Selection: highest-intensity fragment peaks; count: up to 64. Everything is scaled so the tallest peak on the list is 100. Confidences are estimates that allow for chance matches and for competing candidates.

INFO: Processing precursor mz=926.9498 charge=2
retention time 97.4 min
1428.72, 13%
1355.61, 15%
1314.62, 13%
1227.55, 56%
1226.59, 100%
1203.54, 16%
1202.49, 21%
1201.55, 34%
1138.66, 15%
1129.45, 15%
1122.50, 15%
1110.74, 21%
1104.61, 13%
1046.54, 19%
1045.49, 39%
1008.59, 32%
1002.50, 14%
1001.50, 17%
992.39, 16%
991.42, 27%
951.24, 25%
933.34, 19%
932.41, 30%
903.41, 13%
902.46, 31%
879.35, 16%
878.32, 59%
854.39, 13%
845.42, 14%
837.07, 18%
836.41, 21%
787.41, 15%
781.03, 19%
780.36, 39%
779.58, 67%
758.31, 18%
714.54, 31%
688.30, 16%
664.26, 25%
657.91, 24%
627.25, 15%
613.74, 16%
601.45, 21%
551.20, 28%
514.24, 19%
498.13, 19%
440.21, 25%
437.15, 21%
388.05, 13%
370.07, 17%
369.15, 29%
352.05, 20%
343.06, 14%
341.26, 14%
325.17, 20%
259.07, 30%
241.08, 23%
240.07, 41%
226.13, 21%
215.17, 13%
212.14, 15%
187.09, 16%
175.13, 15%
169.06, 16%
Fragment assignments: 688.30 y5 | 787.41 y6 +V | 902.46 y7 +D | 1001.50 y8 +V | 1129.45 y9 +Q | 1226.59 y10 +P | 613.74 y10++ | 1355.61 y11 +E | 240.07 b2 +[Gln->pyro-Glu]-QQ | 369.15 b3 +E | 498.13 b4 +E | 627.25 b5 +E | 951.24 b8 +PQV | 352.05 b3-NH3 | 212.14 a2 | 341.26 a3 | 903.41 y7 iso1 | 1227.55 y10 iso1
Suggested sequence: [Gln->pyro-Glu]-QQEEEPQVDVWELLK
Estimated confidence: confident, 99%
Could also be: none in contention
PTMs: cyclisation to pyroglutamate on the N-terminus
Formula: C83H125N19O29
Matched intensity: 31%
Backbone bonds with an ion: 9 of 14
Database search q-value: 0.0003
Protein: Myosin-binding protein C, slow-type (MYBPC1, Q00872)
Order not shown by the fragments: Q1-Q2, W11-K15

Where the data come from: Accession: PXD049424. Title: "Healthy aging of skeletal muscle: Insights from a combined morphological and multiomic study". Sampled organism(s): Homo sapiens. Sample conditions: material: skeletal muscle biopsy; clinical group: healthy (no neuromuscular disorder); extract: whole tissue protein lysate, tryptic digest. The digestion used trypsin. The mass spectrometer used was Orbitrap Fusion Lumos, with HCD as the fragmentation method. MS2 resolution: low (0.5 m/z tolerance).